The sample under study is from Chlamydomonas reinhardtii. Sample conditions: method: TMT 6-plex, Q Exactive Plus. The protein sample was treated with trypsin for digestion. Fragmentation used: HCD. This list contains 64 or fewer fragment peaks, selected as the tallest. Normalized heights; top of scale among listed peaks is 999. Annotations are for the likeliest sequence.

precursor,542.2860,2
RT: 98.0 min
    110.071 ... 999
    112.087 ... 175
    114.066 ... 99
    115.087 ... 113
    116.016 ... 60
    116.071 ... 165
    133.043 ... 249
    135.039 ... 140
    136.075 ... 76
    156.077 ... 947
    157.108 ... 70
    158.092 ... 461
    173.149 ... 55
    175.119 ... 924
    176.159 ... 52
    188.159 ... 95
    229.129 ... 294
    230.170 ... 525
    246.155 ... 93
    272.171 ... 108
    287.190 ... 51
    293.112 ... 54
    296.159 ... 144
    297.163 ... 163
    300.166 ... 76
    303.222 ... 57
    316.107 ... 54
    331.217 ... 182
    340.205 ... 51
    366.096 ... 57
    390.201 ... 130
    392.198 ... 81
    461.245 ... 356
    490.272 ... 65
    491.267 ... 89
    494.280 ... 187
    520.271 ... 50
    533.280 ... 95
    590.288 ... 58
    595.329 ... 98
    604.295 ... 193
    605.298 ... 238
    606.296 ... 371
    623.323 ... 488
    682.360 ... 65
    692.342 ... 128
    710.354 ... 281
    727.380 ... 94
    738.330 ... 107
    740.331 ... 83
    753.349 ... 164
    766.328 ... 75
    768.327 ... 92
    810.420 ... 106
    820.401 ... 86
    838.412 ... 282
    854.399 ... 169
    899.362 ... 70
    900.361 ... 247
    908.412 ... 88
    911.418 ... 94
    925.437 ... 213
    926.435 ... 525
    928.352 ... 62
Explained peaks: {"175.12": "y1 +R", "246.16": "y2 +A", "461.25": "y4 +SQ", "590.29": "y5 +E", "753.35": "y6 +Y", "331.22": "b1 +[TMT6plex]-T", "494.28": "b2 +Y", "623.32": "b3 +E", "710.35": "b4 +S", "838.41": "b5 +Q", "157.11": "y1-H2O", "158.09": "y1-NH3", "229.13": "y2-NH3", "692.34": "b4-H2O", "820.40": "b5-H2O", "303.22": "a1", "595.33": "a3", "682.36": "a4", "810.42": "a5", "533.28": "p-H2O^2", "112.09": "immonium R-NH3", "136.08": "immonium Y", "230.17": "tag ion"}
Proposed sequence: [TMT6plex]-TYESQAR
Confidence: 99%
Mods: a TMT 6/10/11-plex tag on the N-terminus
Intensity explained: 43%
Cleavages seen: 6 of 6
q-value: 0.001
Organism: Chlamydomonas reinhardtii
Observed mass: 1082.557 Da